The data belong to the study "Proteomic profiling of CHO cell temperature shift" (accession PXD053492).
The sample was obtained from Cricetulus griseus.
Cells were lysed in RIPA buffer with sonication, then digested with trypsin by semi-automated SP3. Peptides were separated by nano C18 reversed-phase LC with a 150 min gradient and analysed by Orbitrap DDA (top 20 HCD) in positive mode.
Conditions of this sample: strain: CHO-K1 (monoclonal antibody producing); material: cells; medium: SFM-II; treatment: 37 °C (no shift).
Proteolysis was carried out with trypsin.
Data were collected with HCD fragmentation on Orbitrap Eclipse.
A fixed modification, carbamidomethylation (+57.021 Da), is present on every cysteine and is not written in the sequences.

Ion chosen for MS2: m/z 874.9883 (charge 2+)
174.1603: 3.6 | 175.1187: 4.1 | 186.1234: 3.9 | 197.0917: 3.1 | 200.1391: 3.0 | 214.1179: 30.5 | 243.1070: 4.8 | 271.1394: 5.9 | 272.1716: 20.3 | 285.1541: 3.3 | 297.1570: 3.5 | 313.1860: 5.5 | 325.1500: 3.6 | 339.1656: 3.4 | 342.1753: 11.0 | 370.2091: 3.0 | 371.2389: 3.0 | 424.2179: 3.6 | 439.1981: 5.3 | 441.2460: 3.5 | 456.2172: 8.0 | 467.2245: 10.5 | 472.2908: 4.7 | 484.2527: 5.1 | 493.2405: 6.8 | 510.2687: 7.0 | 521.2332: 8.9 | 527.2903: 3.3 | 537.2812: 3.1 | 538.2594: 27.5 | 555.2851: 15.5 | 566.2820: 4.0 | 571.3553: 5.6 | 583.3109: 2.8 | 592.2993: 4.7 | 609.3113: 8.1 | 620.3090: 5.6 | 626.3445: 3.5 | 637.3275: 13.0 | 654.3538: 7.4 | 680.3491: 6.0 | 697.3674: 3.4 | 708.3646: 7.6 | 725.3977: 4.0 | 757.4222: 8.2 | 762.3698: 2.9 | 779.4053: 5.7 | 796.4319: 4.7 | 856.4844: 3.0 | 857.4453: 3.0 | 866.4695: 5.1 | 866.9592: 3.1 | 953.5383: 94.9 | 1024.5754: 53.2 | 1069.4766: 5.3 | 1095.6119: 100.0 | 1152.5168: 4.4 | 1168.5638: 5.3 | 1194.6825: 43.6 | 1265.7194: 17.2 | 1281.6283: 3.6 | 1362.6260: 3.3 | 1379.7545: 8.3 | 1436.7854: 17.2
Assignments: 1095.6119 -> y11, 953.5383 -> y9, 1024.5754 -> y10, 1194.6825 -> y12, 214.1179 -> b2, 538.2594 -> b6-NH3, 272.1716 -> y2, 1436.7854 -> y15, 1265.7194 -> y13, 555.2851 -> b6, 637.3275 -> b7-NH3, 342.1753 -> int VGNA, 467.2245 -> b5-NH3, 1379.7545 -> y14, 757.4222 -> y7, 708.3646 -> b8-NH3, 654.3538 -> b7, 271.1394 -> int NVG, 779.4053 -> b9-NH3, 571.3553 -> y5, 313.1860 -> b3, 866.4695 -> precursor-NH3(2+), 484.2527 -> b5, 243.1070 -> int GNA, 796.4319 -> b9, 472.2908 -> y4, 175.1187 -> y1, 725.3977 -> b8, 186.1234 -> a2, 285.1541 -> int NAV, 527.2903 -> a6, 197.0917 -> b2-NH3, 537.2812 -> b6-H2O, 856.4844 -> y8, 371.2389 -> y3, 370.2091 -> b4, 583.3109 -> int PVGEVT
Proposed sequence: VNVGNAVAAPVGEVTVPR, confident, 99%
Chemical formula: C76H129N23O24 | Error: +2.3 ppm | Matched intensity: 82% | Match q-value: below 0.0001 | Observed mass: 1747.962 Da